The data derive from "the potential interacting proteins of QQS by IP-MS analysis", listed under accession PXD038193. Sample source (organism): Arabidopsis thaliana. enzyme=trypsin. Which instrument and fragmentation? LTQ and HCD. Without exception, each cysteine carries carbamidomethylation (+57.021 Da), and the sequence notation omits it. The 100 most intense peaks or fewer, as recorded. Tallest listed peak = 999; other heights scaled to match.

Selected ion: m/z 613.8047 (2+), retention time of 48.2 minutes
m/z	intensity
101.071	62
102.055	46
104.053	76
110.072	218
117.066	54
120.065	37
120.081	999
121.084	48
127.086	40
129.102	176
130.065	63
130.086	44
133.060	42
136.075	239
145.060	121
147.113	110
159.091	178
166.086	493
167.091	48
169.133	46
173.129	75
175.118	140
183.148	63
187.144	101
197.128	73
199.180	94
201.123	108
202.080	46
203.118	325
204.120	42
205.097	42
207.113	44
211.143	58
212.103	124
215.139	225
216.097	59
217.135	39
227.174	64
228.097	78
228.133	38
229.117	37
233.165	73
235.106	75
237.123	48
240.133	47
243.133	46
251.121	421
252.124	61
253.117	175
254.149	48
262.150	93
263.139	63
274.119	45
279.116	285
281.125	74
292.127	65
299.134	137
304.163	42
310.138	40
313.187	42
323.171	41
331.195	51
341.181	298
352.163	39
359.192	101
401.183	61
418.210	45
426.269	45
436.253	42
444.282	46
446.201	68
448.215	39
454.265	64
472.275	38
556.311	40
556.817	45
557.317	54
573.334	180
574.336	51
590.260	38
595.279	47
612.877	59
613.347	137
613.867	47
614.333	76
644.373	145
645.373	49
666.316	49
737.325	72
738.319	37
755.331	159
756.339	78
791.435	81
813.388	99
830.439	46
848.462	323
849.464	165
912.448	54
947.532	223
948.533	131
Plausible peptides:
* LTGSIPNSFGSF, confident
Mass error: -2.5 ppm
Bonds covered: 6 of 11
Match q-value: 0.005
Measured neutral mass: 1225.595 Da
Order taken from the database: L1-T2, G3-S4, P6-F9
Ions assigned: 120.081 immonium F; 121.084 immonium F M+1; 166.086 y1; 167.091 y1 M+1; 187.144 a2; 197.128 b2-H2O; 215.139 b2; 235.106 y2-H2O; 253.117 y2; 254.149 b3-H2O; 281.125 internal-PNS-H2O; 292.127 y3-H2O; 299.134 internal-PNS; 310.138 y3; 331.195 a4; 341.181 b4-H2O; 359.192 b4; 444.282 a5; 446.201 internal-PNSF; 454.265 b5-H2O; 472.275 b5; 737.325 y7-H2O; 755.331 y7; 756.339 y7 M+1